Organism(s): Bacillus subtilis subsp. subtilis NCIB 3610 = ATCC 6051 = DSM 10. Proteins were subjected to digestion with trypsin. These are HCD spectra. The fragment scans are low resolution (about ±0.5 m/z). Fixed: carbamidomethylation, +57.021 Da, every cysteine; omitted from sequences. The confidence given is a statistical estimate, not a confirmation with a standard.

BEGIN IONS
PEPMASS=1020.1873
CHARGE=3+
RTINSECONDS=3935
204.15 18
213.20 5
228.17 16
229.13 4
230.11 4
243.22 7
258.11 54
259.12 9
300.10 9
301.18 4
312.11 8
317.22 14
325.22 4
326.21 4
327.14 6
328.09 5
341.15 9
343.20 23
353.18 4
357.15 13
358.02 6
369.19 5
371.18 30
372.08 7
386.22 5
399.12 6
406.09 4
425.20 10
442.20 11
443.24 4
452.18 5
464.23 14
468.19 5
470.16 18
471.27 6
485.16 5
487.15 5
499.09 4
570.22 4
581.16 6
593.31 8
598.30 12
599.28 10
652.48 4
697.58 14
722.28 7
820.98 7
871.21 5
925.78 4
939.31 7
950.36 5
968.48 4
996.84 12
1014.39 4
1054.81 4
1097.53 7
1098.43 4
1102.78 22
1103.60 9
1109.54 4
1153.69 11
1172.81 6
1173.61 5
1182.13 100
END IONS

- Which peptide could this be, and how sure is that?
  AGEIVQVGTPDDILRNPADEFVEEFIGK
Certainty: 0.99
Could also be: none in contention

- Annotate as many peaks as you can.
  204.15 y2+ | 258.11 b3+ | 300.10 y3-NH3+ or b6++ | 317.22 y3+ | 343.20 a4+ | 353.18 b4-H2O+ | 371.18 b4+ | 372.08 b4+ isotope | 442.20 a5+ | 452.18 b5-H2O+ | 464.23 y4+ | 470.16 b5+ | 471.27 b5+ isotope | 593.31 y5+ | 598.30 b6+ | 722.28 y6+ | 968.48 y8+ | 996.84 y17++ or y27+++ | 1097.53 y9+ | 1098.43 y9+ isotope | 1102.78 y19++

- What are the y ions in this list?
  y2, y3, y4, y5, y6, y8, y9 and y19.

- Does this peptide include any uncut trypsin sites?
  1; cleavage was missed after R15.